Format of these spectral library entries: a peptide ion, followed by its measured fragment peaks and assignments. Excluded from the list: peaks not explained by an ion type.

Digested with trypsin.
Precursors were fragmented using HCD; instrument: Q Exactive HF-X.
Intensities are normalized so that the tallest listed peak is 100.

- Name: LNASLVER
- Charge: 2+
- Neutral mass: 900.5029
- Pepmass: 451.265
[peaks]
158.094|10 = y1-NH3
173.131|16 = SL-CO internal
175.121|75 = y1
183.115|30 = SL-H2O internal
186.090|7 = NA internal
200.142|12 = a2
201.126|6 = SL internal
211.111|24 = b2-NH3
228.137|58 = b2
287.139|11 = y2-NH3
299.175|10 = b3
304.165|12 = y2
369.183|6 = b4-NH3
386.210|7 = b4
403.236|32 = y3
516.322|45 = y4
603.354|69 = y5
674.392|100 = y6
771.409|15 = y7-NH3
788.436|52 = y7
//
Match probability: 99%